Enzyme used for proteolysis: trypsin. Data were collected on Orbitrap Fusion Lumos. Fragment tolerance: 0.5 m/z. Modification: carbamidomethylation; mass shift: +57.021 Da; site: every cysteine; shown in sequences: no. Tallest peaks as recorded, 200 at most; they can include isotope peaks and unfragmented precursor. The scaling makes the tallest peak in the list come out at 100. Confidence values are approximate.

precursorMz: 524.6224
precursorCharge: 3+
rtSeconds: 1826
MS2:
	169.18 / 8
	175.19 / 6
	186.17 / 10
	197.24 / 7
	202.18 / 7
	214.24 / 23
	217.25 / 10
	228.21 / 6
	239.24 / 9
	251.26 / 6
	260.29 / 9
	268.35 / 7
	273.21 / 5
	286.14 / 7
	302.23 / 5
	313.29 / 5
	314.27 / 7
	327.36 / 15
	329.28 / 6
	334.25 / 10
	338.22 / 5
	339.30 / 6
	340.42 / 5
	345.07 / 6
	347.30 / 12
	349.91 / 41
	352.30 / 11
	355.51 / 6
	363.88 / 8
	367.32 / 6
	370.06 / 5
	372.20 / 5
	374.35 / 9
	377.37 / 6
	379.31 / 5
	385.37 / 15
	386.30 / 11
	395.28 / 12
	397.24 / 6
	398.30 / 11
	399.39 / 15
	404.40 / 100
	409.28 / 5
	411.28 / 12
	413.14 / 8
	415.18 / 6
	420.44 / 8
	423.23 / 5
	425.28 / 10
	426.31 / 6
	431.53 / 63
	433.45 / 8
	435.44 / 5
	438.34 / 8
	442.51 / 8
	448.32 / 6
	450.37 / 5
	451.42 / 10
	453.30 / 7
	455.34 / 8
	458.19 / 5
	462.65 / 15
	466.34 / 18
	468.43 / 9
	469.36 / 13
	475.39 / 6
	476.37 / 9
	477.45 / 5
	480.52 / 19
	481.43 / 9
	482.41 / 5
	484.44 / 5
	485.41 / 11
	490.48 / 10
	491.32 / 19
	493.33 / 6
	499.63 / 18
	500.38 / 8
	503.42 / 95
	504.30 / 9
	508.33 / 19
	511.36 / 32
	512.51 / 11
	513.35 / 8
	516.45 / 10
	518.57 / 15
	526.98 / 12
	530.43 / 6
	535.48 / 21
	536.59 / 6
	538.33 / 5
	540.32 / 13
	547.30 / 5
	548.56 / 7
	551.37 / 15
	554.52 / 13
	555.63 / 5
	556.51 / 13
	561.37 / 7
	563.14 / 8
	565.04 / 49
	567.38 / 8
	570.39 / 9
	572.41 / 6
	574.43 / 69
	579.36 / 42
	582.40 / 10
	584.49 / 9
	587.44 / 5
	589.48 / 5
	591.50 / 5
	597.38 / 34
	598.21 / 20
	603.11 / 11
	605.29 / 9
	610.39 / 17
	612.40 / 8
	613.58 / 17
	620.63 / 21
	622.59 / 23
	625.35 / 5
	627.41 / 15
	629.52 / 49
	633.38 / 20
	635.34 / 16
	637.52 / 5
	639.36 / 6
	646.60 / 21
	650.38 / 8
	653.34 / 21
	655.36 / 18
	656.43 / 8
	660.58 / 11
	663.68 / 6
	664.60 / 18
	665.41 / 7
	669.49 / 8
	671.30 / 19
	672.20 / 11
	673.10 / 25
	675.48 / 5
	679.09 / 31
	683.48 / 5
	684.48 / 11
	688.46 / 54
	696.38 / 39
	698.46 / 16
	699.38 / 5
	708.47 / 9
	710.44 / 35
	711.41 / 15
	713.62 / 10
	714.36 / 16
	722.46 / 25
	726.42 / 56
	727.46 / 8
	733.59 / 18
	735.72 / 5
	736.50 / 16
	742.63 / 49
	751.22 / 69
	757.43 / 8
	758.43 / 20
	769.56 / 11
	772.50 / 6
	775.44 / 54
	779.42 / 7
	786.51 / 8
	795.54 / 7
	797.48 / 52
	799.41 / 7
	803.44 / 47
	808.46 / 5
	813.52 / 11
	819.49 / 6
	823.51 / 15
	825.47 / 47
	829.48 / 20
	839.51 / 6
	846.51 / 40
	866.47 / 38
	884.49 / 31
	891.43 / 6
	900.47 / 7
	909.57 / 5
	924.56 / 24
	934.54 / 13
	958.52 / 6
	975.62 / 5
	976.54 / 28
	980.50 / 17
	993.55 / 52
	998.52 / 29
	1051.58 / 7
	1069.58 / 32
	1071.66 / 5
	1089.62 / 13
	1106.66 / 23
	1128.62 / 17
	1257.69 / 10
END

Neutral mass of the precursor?
1570.845 Da [(m/z − 1.00728) × 3].

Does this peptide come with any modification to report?
The answer is no.

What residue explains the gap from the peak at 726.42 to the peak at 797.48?
The separation is 71.06, consistent with alanine (A) at residue mass 71.04.

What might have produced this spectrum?
AGVTHIFASNAVGSLK
How sure: 99%

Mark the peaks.
- b3, 228.21
- y2, 260.29
- y3, 347.30
- b7 2+, 363.88
- b8 2+, 399.39
- y4, 404.40
- b5-H2O, 448.32
- b5, 466.34
- y5, 503.42
- y5 13C, 504.30
- b11 2+, 535.48
- a6, 551.37
- b6-H2O, 561.37
- y6, 574.43
- b6, 579.36
- b13 2+ or y12-H2O 2+, 613.58
- y12 2+, 622.59
- y13 2+, 673.10
- y7, 688.46
- a7, 698.46
- b7-H2O, 708.47
- b15 2+ or y14-H2O 2+, 713.62
- y14 2+, 722.46
- b7, 726.42
- b7 13C, 727.46
- y15 2+, 751.22
- y8, 775.44
- b8, 797.48
- y9, 846.51
- b9, 884.49
- b10-H2O, 980.50
- y10, 993.55
- b10, 998.52
- b11-H2O, 1051.58
- b11, 1069.58
- y11, 1106.66

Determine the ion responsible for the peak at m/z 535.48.
Identity of m/z 535.48: b11 2+ - the first 11 residues (AGVTHIFASNA), charge 2+.

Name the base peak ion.
Peak at m/z 404.40, assigned y4: the last 4 residues (GSLK), charge 1+.

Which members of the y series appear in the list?
y2, y3, y4, y5, y6, y7, y8, y9, y10, y11, y12, y13, y14 and y15.